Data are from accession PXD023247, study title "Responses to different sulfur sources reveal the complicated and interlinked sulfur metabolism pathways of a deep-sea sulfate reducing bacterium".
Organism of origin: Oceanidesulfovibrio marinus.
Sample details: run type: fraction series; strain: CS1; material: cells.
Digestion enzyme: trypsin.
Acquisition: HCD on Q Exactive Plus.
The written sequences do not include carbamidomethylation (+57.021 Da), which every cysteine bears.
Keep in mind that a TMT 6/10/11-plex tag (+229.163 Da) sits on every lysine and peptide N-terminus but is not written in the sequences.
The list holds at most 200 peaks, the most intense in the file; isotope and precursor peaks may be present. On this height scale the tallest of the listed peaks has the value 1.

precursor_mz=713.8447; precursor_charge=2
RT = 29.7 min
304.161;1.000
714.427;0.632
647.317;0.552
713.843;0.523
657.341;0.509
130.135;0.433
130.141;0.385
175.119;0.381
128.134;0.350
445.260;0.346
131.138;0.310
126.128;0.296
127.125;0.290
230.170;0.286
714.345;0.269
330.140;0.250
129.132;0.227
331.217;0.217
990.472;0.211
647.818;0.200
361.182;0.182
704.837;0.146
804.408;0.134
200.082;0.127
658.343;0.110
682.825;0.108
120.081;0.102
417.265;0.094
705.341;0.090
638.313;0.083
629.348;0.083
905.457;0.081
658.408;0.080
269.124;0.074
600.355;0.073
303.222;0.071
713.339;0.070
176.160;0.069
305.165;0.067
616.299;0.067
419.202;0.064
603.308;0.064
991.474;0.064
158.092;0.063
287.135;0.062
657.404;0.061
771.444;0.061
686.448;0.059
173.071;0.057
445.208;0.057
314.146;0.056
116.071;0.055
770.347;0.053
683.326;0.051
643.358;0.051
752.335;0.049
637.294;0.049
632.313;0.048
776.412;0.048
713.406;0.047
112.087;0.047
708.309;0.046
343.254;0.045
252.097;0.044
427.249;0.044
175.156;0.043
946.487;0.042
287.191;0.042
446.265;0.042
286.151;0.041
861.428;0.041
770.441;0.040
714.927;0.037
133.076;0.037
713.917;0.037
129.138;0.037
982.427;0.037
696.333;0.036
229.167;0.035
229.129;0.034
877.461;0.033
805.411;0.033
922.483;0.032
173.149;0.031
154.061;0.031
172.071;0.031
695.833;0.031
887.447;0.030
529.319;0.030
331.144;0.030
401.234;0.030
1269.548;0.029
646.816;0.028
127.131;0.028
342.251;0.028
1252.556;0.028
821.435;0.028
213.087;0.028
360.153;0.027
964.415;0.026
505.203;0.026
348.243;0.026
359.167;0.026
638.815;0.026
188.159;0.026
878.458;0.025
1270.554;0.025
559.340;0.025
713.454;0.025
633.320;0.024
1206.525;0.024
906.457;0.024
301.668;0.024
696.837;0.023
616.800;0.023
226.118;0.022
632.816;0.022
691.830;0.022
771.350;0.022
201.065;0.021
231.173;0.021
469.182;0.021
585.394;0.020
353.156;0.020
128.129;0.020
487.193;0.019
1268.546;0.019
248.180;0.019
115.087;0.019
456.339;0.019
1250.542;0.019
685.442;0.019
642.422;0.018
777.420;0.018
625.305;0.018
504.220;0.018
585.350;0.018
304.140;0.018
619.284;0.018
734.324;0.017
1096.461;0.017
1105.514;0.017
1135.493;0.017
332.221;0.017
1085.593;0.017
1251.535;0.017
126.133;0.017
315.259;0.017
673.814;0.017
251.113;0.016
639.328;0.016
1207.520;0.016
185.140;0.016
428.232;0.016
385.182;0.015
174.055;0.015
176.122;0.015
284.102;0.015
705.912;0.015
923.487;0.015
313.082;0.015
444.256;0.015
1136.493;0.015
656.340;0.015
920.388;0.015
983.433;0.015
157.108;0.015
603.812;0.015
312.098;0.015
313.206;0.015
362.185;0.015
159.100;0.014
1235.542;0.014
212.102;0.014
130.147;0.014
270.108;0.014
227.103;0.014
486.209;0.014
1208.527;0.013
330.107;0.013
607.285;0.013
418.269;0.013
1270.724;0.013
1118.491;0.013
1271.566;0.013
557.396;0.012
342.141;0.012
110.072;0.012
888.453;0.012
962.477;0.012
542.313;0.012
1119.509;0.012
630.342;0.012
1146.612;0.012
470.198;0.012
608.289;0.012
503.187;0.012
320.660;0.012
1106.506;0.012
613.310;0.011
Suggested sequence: TNPDFTW[Dioxidation]ER [90%]
Chemical formula: C60[13C]4H92N15[15N]O21; Calculated monoisotopic mass: 1425.6727 Da; Error: +1.5 ppm; Cleavages seen: 8 of 8; Protein's organism: Oceanidesulfovibrio marinus; Order not fixed by the main ion series: none
Explained peaks:
112.087	imm R-NH3
120.081	imm F
126.128	tag reporter
126.133	tag reporter
127.125	tag reporter
127.131	tag reporter
128.129	tag reporter
128.134	tag reporter
129.132	tag reporter
129.138	tag reporter
130.135	tag reporter
130.141	tag reporter
130.147	tag reporter
131.138	tag reporter
157.108	y1-H2O
158.092	y1-NH3
175.119	y1
176.122	y1 iso1
212.102	internal NP
213.087	internal PD
230.170	cleaved tag
231.173	cleaved tag iso1
286.151	y2-H2O
287.135	y2-NH3
303.222	a1
304.161	y2
305.165	y2 iso1
331.217	b1
332.221	b1 iso1
360.153	internal PDF
417.265	a2
418.269	a2 iso1
427.249	b2-H2O
428.232	b2-NH3
445.260	b2
446.265	b2 iso1
504.220	y3-H2O
505.203	y3-NH3
542.313	b3
629.348	a4
639.328	b4-H2O
657.341	b4
658.343	b4 iso1
704.837	prec-H2O++
705.341	prec-H2O++ iso1
713.843	prec++
714.345	prec++ iso1
752.335	y5-H2O
770.347	y5
771.350	y5 iso1
776.412	a5
777.420	a5 iso1
804.408	b5
805.411	b5 iso1
877.461	a6
878.458	a6 iso1
887.447	b6-H2O
888.453	b6-H2O iso1
905.457	b6
906.457	b6 iso1
964.415	y7-H2O
982.427	y7
983.433	y7 iso1
1096.461	y8
1105.514	b7-H2O
1235.542	b8-NH3
1252.556	b8